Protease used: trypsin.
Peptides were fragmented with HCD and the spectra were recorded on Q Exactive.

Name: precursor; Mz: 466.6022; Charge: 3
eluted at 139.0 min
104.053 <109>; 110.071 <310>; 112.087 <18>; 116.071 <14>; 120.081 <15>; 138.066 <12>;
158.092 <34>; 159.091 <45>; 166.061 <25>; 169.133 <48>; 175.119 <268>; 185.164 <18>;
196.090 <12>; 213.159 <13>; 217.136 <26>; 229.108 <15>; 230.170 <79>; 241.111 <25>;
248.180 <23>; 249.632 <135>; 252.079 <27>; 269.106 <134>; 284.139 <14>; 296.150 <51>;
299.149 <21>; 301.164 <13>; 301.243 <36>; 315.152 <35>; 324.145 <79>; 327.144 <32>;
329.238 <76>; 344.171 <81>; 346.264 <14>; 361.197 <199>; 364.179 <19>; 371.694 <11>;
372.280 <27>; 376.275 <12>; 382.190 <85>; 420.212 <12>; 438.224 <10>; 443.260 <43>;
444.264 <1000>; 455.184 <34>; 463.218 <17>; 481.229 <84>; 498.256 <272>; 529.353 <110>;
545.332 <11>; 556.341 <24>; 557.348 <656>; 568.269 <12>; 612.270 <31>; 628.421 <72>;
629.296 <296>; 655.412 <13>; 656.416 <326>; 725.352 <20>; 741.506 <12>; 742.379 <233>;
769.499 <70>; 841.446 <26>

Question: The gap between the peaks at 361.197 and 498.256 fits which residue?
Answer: Difference 137.059, in line with histidine (H) (residue mass 137.059).

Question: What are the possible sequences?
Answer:
1. (tmt)-VDLVLMHWR, probability 0.99

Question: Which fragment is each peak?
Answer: 175.119 -> y1, 361.197 -> y2, 498.256 -> y3, 249.632 -> y3^2+, 629.296 -> y4, 315.152 -> y4^2+, 742.379 -> y5, 371.694 -> y5^2+, 841.446 -> y6, 329.238 -> b1, 444.264 -> b2, 557.348 -> b3, 656.416 -> b4, 769.499 -> b5, 158.092 -> y1-17, 344.171 -> y2-17, 481.229 -> y3-17, 612.270 -> y4-17, 725.352 -> y5-17, 301.243 -> a1, 529.353 -> a3, 628.421 -> a4, 741.506 -> a5, 185.164 -> int. LV-28, 213.159 -> int. LV, 241.111 -> int. MH-28, 269.106 -> int. MH, 296.150 -> int. HW-28, 324.145 -> int. HW, 382.190 -> int. LMH, 455.184 -> int. MHW, 568.269 -> int. LMHW, 104.053 -> Imm-M, 110.071 -> Imm-H, 112.087 -> Imm-R-17, 159.091 -> Imm-W, 230.170 -> tag ion

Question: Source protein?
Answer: DnaJ heat shock protein family (Hsp40) member C13 (Dnajc13, D4AFX7), residues 719 to 727.

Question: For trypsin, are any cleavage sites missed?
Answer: Zero.

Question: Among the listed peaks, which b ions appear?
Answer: b1, b2, b3, b4 and b5.

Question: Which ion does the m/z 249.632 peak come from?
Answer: Peak at m/z 249.632, assigned y3^2+: the last 3 residues (HWR), charge 2+.